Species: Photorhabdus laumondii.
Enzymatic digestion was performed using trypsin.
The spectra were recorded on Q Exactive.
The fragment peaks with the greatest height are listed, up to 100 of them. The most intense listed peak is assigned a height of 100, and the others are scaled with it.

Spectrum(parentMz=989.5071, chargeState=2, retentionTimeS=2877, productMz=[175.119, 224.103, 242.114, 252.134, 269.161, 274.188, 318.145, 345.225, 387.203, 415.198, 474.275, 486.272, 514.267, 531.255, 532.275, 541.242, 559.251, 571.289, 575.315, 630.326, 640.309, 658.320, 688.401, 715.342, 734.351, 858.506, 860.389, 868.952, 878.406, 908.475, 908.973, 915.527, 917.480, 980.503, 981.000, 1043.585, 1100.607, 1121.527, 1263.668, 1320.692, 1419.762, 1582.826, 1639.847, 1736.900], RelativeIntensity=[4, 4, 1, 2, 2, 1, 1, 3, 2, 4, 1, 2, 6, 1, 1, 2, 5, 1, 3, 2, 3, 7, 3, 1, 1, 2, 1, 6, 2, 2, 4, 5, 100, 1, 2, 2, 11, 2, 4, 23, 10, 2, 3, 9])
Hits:
1) GSPPGYVGYGQGGILTEAVR, 99%
Modifications: none; Monoisotopic mass: 1976.9956 Da; Share of listed intensity explained: 95%; Protein: Type VI secretion system ATPase TssH (tssH, A0A6L9JWV4); Protein positions: 663-682; Protein's organism: Photorhabdus laumondii; Precursor neutral mass: 1977.000 Da
Annotation: 175.119 y1 +R, 274.188 y2 +V, 345.225 y3 +A, 575.315 y5 +TE, 688.401 y6 +L, 858.506 y8 +GI, 915.527 y9 +G, 1043.585 y10 +Q, 1100.607 y11 +G, 1263.668 y12 +Y, 1320.692 y13 +G, 1419.762 y14 +V, 1582.826 y15 +Y, 1639.847 y16 +G, 1736.900 y17 +P, 868.952 y17^2, 917.480 y18^2 +P, 242.114 b3 +GSP, 559.251 b6 +PGY, 658.320 b7 +V, 715.342 b8 +G, 878.406 b9 +Y, 908.475 y18-H2O^2, 908.973 y18-NH3^2, 224.103 b3-H2O, 541.242 b6-H2O, 640.309 b7-H2O, 860.389 b9-H2O, 531.255 a6, 630.326 a7, 980.503 precursor-H2O^2, 981.000 precursor-NH3^2, 252.134 int PPG, 318.145 int PGY, 415.198 int PPGY, 514.267 int PPGYV, 571.289 int PPGYVG